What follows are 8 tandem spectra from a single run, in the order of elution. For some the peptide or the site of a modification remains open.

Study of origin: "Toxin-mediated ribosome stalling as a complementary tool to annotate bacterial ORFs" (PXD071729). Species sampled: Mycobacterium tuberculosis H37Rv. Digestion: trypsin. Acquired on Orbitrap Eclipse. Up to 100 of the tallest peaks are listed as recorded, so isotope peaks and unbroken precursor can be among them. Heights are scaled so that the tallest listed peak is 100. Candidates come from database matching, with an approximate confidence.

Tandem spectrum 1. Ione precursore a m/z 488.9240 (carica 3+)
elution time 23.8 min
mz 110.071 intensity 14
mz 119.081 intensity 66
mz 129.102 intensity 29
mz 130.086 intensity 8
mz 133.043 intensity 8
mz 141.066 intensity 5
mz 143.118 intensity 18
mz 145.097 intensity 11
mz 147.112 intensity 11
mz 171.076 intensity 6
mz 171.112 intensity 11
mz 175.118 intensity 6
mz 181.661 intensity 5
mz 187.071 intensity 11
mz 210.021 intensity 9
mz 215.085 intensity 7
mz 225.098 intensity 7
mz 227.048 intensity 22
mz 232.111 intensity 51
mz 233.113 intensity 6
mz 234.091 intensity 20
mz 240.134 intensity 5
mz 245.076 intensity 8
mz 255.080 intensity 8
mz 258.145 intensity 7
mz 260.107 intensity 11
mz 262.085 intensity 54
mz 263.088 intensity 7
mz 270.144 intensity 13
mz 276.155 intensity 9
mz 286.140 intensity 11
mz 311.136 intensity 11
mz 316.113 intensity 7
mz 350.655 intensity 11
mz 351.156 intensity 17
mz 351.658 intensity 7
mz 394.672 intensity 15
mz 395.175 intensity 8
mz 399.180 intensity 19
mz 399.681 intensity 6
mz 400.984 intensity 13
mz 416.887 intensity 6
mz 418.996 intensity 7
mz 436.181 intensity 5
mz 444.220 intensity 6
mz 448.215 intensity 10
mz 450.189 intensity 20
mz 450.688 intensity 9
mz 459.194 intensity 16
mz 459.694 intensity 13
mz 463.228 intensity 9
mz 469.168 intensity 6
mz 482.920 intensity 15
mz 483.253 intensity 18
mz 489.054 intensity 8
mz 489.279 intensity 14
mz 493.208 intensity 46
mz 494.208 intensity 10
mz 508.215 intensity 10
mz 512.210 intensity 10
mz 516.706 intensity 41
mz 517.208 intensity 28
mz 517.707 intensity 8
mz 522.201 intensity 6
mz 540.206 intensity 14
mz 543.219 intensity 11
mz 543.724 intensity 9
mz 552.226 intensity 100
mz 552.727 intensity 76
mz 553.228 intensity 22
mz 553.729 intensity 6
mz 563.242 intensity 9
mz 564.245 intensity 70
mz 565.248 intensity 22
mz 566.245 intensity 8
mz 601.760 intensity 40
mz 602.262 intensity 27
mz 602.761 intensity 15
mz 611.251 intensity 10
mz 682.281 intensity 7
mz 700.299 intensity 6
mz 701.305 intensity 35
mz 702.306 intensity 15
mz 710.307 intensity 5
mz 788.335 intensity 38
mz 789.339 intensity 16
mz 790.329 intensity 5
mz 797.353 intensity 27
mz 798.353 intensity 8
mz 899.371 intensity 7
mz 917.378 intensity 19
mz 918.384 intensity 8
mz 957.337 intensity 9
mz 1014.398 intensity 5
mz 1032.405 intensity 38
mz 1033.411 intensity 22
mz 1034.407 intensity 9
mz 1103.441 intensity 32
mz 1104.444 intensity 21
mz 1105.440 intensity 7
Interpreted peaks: 797.353 (y7), 399.180 (y7++), 483.253 (parent-H2O+++ isotope), 482.920 (parent-H2O+++), 110.071 (imm H), 311.136 (b3-NH3), 350.655 (y6++), 448.215 (y4), 463.228 (y8++), 563.242 (y5), 798.353 (y7 isotope), 399.681 (y7++ isotope), 175.118 (y1), 700.299 (y6)
Possible sequences:
1. QAQIVKPHDSGER (prob. 0.90)
Looks chimeric with: TC(cam)VADESHAGC(cam)EK [z=3] - 147.112 (y1), 262.085 (b2), 276.155 (y2), 493.208 (y4), 564.245 (y5), 701.305 (y6), 788.335 (y7), 917.378 (y8), 1032.405 (y9), 1103.441 (y10)

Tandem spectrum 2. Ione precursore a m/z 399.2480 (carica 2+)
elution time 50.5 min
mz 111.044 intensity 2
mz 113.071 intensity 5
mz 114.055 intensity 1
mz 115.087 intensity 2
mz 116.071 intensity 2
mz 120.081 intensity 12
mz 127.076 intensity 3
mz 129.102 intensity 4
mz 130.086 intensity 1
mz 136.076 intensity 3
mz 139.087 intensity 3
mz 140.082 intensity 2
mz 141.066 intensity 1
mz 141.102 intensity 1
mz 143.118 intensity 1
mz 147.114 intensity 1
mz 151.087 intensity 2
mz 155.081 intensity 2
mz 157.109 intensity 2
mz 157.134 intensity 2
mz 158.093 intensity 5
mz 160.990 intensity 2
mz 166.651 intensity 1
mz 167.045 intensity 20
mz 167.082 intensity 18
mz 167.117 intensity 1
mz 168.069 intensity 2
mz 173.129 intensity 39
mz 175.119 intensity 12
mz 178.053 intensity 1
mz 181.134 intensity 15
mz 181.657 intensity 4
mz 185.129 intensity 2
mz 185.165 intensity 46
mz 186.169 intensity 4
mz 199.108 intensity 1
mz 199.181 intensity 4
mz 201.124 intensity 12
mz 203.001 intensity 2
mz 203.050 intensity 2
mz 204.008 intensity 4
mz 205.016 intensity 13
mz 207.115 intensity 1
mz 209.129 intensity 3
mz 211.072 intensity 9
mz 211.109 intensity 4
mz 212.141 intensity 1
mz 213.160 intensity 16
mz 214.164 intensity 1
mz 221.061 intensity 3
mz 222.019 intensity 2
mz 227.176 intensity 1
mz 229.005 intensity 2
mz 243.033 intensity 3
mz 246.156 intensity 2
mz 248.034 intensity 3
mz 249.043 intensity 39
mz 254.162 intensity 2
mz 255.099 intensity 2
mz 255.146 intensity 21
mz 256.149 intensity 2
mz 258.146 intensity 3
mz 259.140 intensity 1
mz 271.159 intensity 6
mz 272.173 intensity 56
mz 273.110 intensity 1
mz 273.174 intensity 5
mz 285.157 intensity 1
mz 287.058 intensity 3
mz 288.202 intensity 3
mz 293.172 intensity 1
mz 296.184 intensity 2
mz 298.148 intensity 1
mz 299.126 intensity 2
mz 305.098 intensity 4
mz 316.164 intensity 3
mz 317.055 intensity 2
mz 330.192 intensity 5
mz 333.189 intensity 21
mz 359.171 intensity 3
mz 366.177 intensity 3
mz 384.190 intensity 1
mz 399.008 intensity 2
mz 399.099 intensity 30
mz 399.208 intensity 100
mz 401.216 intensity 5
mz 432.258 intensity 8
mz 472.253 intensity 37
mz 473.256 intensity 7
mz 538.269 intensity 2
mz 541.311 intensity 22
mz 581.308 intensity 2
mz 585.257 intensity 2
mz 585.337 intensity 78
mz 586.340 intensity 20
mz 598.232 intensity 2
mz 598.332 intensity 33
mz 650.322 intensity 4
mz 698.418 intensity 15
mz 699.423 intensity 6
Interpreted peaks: 585.337 (y5), 272.173 (y2), 185.165 (a2), 472.253 (y4), 255.146 (y2-NH3), 586.340 (y5 isotope), 213.160 (b2), 698.418 (y6), 175.119 (y1), 473.256 (y4 isotope), 699.423 (y6 isotope), 273.174 (y2 isotope), 401.216 (y3), 158.093 (y1-NH3), 199.181 (int. LL-CO), 186.169 (a2 isotope), 185.129 (int. LA), 256.149 (y2-NH3 isotope), 157.109 (y1-H2O), 157.134 (int. LA-CO), 254.162 (y2-H2O), 293.172 (y5++), 214.164 (b2 isotope), 384.190 (y3-NH3), 227.176 (int. LL)
Possible sequences:
1. VLLAEPR (prob. 0.99)

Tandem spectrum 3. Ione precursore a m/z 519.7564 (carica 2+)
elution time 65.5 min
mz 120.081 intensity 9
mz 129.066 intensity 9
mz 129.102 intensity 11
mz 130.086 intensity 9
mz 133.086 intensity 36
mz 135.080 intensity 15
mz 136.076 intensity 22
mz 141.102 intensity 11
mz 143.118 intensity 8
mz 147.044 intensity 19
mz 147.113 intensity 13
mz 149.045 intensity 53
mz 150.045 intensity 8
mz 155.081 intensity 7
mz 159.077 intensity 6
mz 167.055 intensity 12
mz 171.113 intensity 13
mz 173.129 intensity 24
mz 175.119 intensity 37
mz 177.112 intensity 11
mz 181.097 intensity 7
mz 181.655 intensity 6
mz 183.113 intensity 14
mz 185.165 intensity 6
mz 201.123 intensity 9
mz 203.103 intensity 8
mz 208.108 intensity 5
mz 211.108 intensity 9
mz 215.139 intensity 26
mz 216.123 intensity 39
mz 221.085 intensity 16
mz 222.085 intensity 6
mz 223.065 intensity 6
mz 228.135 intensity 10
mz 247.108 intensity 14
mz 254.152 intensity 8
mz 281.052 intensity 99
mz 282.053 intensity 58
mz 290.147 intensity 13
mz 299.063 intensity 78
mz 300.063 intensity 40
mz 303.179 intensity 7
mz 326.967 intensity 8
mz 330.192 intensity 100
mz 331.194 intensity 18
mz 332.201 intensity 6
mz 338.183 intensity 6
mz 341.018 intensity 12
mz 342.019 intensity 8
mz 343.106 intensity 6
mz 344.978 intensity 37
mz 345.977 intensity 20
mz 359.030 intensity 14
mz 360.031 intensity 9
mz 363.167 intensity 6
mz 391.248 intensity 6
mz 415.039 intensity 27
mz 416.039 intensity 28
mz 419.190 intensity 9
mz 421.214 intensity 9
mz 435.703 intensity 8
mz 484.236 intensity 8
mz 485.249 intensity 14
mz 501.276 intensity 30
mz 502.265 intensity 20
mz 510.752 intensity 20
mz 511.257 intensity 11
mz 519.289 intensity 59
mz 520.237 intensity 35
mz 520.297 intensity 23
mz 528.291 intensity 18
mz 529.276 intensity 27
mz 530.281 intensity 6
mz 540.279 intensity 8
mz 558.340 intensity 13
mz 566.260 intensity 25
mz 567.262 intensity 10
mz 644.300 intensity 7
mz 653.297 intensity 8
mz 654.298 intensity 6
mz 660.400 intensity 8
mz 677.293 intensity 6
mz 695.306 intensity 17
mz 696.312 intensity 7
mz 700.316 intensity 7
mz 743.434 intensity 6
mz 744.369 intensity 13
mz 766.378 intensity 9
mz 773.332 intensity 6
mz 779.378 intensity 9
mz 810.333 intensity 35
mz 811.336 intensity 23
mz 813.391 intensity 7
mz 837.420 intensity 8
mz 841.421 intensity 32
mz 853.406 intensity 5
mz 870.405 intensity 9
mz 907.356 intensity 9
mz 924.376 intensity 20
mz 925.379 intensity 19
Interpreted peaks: 175.119 (y1), 136.076 (imm Y), 510.752 (parent-H2O++), 511.257 (parent-H2O++ isotope), 421.214 (y3-H2O), 540.279 (y4), 700.316 (y5), 813.391 (y6), 338.183 (y2), 208.108 (b2-H2O)
Possible sequences:
1. QPLC(cam)TTYR (prob. 0.90)
Looks chimeric with: LNDEFEDR [z=2] - 228.135 (b2), 290.147 (y2), 419.190 (y3), 566.260 (y4), 695.306 (y5), 810.333 (y6), 924.376 (y7)

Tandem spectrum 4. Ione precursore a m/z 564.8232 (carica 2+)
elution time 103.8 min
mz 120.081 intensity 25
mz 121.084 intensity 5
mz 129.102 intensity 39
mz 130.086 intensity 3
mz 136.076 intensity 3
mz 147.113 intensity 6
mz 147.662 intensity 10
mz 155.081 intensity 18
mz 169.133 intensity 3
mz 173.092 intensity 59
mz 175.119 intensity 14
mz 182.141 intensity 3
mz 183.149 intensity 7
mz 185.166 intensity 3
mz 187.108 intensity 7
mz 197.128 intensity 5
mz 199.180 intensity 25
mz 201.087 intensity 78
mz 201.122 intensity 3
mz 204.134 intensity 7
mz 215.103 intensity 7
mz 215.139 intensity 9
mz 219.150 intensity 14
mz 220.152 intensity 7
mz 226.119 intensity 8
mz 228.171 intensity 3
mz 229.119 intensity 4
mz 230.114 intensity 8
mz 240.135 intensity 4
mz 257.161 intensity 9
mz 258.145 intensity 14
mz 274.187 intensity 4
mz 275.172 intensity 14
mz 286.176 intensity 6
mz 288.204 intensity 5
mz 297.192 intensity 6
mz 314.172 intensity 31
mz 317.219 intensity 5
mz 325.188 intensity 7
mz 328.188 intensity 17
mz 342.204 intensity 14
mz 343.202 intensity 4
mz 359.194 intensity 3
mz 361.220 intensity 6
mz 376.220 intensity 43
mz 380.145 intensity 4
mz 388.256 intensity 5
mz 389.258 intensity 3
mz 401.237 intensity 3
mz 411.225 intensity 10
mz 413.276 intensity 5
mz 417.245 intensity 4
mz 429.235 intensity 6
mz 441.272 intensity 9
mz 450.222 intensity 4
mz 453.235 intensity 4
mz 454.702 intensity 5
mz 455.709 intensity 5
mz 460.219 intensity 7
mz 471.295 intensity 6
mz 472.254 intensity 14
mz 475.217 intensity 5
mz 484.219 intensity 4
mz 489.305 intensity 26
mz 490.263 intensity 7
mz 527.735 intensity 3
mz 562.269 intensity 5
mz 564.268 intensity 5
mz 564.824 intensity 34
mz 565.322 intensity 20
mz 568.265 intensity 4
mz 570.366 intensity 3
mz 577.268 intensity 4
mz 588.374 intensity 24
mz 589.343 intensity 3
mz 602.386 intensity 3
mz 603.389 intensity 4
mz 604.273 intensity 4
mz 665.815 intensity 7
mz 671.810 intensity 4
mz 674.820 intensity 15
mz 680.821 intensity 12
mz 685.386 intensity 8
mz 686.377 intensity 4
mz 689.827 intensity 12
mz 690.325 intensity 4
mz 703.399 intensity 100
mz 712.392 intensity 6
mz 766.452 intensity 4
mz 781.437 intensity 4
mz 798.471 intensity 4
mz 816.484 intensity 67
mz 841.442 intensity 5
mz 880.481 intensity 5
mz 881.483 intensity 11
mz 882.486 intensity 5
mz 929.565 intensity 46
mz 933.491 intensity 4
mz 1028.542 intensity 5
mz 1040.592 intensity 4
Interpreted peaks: 564.824 (parent++), 314.172 (y5-H2O++), 565.322 (parent++ isotope), 328.188 (b3), 175.119 (y1), 712.392 (b6), 841.442 (b7), 288.204 (y2), 417.245 (y3), 185.166 (a2), 401.237 (y6++)
Possible sequences:
1. VLDRIDELR (prob. 0.80)
Looks chimeric with: AELIDVLTQK [z=2] - 147.113 (y1), 201.087 (b2), 275.172 (y2), 376.220 (y3), 489.305 (y4), 588.374 (y5), 703.399 (y6), 816.484 (y7), 929.565 (y8)

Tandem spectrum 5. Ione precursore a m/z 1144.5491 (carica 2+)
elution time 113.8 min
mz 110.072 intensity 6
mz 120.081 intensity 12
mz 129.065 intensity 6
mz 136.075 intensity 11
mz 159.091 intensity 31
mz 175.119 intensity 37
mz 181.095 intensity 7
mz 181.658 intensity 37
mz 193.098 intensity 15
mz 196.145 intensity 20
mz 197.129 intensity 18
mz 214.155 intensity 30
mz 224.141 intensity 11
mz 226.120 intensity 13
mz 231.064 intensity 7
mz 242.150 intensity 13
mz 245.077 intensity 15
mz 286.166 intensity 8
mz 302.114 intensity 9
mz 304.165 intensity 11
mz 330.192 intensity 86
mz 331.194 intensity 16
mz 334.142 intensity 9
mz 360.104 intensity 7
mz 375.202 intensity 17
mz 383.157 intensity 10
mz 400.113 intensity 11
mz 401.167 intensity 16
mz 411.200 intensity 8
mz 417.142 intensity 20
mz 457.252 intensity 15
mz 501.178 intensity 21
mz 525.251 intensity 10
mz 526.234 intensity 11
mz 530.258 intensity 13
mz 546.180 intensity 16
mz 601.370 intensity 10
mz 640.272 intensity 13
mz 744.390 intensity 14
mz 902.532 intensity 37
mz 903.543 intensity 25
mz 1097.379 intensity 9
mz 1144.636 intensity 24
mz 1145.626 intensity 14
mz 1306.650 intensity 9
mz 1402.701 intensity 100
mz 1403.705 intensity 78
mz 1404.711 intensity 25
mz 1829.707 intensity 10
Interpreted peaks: 1402.701 (y13), 1403.705 (y13 isotope), 902.532 (y8), 175.119 (y1), 159.091 (imm W), 214.155 (a2), 903.543 (y8 isotope), 1404.711 (y13 2nd isotope), 501.178 (int. PGAC(cam)D), 417.142 (int. WDD), 197.129 (int. VP), 375.202 (y3), 546.180 (int. WDDE), 245.077 (int. DE), 640.272 (b5-H2O), 242.150 (b2), 226.120 (int. PGA), 304.165 (y2), 224.141 (b2-H2O), 526.234 (b4-NH3), 601.370 (y5), 525.251 (b4-H2O), 302.114 (int. WD), 411.200 (b3-NH3), 231.064 (int. DD), 360.104 (int. DDE), 129.065 (int. GA)
Possible sequences:
1. QIWDDEVPGAC(cam)DSTLLIAER (prob. 0.90)

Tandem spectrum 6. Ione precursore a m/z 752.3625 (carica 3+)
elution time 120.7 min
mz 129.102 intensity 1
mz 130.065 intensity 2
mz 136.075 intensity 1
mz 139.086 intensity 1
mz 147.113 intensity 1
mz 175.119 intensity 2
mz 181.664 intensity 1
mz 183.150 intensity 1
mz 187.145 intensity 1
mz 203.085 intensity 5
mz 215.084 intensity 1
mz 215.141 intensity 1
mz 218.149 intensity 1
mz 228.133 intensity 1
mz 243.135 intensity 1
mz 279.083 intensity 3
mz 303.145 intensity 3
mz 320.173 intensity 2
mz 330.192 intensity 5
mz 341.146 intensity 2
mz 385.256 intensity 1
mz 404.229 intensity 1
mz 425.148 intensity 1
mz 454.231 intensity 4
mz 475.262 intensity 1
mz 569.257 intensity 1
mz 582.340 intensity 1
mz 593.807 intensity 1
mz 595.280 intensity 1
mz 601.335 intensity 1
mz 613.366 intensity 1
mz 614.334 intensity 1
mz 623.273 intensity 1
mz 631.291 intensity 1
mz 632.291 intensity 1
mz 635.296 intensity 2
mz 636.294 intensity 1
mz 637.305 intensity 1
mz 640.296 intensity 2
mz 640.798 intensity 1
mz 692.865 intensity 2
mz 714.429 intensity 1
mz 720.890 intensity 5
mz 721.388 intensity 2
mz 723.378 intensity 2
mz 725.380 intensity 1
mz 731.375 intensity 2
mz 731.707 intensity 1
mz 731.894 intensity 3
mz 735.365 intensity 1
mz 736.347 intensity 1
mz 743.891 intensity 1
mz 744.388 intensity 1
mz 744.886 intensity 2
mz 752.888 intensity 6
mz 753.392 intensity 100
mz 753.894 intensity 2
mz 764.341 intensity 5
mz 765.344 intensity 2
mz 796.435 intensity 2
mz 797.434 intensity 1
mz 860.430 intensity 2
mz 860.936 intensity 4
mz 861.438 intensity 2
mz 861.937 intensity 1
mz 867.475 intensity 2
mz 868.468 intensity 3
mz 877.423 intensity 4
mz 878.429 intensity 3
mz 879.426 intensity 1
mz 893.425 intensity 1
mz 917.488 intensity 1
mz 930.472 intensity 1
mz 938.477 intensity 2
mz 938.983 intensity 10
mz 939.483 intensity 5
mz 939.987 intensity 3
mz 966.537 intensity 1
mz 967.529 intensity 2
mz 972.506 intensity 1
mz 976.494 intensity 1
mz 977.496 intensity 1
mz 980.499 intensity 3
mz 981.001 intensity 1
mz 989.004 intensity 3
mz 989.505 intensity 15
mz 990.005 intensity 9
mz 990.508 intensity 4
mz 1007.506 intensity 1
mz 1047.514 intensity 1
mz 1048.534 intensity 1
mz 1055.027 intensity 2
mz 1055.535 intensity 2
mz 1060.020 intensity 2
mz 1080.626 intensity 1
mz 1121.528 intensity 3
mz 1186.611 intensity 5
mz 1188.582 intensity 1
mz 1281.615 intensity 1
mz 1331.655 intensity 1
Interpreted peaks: 764.341 (y7), 877.423 (y8), 989.004 (y19++), 1121.528 (b10), 980.499 (y19-NH3++), 279.083 (b2), 878.429 (y8 isotope), 175.119 (y1), 938.477 (y18++), 765.344 (y7 isotope), 635.296 (y6), 640.296 (b12++), 860.430 (y16++), 981.001 (y19-NH3++ isotope), 976.494 (y9), 404.229 (y4), 215.084 (b2-CH4SO), 1281.615 (y12), 636.294 (y6 isotope), 475.262 (y5), 879.426 (y8 2nd isotope), 1047.514 (y10), 640.798 (b12++ isotope), 977.496 (y9 isotope), 631.291 (b12-H2O++)
Possible sequences:
1. MM(ox)TGVGRPQFSAVLEC(cam)ASAAR (prob. 0.55)
2. M(ox)MTGVGRPQFSAVLEC(cam)ASAAR (prob. 0.45)

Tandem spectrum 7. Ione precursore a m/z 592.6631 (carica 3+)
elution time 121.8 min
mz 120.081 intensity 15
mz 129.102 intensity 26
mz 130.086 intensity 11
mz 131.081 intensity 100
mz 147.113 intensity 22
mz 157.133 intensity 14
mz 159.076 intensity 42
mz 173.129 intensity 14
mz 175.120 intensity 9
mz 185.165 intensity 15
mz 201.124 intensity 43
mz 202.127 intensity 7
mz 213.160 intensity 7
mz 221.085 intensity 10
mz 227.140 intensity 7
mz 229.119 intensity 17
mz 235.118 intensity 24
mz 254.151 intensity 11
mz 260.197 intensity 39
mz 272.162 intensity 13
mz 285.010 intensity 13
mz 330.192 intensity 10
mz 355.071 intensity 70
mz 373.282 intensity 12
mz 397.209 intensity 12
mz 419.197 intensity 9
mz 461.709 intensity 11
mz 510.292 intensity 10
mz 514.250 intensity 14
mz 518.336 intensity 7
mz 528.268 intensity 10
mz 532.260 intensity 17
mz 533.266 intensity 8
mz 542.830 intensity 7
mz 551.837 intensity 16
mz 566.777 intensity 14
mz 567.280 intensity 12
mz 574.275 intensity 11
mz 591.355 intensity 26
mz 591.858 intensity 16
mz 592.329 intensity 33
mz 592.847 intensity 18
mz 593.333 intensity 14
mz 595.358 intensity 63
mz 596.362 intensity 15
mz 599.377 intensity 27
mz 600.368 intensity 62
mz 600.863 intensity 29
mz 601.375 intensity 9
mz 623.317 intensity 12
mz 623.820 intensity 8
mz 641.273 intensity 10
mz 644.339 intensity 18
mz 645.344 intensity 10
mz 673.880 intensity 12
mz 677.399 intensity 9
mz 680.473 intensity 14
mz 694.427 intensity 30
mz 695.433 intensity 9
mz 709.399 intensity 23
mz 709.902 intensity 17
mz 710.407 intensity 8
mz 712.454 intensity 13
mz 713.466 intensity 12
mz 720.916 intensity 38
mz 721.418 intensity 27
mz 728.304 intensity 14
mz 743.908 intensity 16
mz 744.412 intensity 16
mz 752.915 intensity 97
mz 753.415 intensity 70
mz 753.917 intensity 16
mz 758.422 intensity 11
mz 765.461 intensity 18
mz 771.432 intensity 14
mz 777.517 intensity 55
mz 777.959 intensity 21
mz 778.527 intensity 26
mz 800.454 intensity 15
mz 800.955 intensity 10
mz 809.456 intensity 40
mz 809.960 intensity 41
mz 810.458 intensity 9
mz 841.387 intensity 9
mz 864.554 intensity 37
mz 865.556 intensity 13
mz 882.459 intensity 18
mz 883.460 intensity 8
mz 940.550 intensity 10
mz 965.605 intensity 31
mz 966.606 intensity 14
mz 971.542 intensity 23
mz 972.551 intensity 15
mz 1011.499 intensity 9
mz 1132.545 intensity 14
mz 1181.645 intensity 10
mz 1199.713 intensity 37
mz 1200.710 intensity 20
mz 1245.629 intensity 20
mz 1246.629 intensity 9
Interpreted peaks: 131.081 (a2), 752.915 (y14++), 753.415 (y14++ isotope), 600.368 (y11++), 201.124 (int. LS), 159.076 (b2), 809.960 (y15++ isotope), 809.456 (y15++), 260.197 (y2), 720.916 (y14-CH4SO++), 1199.713 (y11), 864.554 (y8), 965.605 (y9), 721.418 (y14-CH4SO++ isotope), 129.102 (y1-H2O), 235.118 (int. PH), 709.399 (y13++), 147.113 (y1), 1200.710 (y11 isotope), 709.902 (y13++ isotope), 744.412 (y14-H2O++ isotope), 753.917 (y14++ 2nd isotope), 743.908 (y14-H2O++), 551.837 (y10++), 800.454 (y15-H2O++), 173.129 (int. LS-CO), 966.606 (y9 isotope), 680.473 (y6), 865.556 (y8 isotope), 272.162 (b3), 673.880 (y12++), 373.282 (y3), 130.086 (y1-NH3), 254.151 (b3-H2O), 800.955 (y15-H2O++ isotope), 419.197 (int. LSAM(ox)), 677.399 (y13-CH4SO++), 810.458 (y15++ 2nd isotope), 710.407 (y13++ 2nd isotope), 542.830 (y10-H2O++), 518.336 (int. PPPLI), 202.127 (int. LS isotope)
Possible sequences:
1. SALSAM(ox)PHTSPPPLILK (prob. 0.99)

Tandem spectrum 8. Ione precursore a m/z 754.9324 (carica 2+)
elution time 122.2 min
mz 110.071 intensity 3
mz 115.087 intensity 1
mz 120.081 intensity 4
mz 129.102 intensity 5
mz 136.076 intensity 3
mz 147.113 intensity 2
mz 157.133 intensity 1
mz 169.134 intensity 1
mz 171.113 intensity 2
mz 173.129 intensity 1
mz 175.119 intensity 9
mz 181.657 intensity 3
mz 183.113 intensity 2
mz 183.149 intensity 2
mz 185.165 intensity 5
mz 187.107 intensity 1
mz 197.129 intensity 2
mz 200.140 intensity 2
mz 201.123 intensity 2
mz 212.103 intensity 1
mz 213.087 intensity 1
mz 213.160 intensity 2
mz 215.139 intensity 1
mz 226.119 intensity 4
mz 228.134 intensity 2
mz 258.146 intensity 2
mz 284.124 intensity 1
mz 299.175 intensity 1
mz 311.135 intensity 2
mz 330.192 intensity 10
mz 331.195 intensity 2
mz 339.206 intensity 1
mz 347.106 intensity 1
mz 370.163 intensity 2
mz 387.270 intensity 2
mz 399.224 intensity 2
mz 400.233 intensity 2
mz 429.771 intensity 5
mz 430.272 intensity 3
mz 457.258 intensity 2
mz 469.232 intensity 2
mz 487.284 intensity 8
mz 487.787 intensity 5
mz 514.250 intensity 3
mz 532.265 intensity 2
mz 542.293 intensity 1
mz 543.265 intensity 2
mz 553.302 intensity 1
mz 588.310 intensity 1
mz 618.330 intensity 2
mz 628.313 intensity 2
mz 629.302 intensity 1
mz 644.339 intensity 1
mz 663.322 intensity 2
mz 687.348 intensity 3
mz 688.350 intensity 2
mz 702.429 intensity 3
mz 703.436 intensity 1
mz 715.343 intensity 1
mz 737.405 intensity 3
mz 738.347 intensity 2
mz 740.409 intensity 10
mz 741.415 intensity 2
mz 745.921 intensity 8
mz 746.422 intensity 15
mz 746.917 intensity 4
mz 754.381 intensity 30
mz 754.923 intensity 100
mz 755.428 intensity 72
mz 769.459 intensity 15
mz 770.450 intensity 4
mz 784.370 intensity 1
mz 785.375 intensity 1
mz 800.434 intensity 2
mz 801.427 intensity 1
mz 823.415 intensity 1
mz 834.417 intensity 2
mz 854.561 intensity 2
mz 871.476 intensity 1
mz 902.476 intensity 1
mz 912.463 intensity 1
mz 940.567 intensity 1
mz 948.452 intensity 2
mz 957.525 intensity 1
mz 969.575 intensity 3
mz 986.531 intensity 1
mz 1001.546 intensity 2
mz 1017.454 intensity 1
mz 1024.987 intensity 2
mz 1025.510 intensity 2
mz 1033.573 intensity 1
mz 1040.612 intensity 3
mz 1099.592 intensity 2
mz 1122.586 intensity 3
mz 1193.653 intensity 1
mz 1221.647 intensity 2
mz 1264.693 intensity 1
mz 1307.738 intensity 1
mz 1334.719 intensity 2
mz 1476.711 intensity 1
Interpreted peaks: 769.459 (y7), 746.422 (parent-NH3++), 740.409 (b7), 175.119 (y1), 745.921 (parent-H2O++), 746.917 (parent-NH3++ isotope), 1122.586 (b11), 741.415 (b7 isotope), 200.140 (a2), 1334.719 (b13), 228.134 (b2), 399.224 (int. GEVL), 387.270 (y3), 1221.647 (b12), 1193.653 (y11-NH3), 299.175 (b3), 1264.693 (y12-NH3)
Possible sequences:
1. QVAGLRDPVGEVLR (prob. 0.99)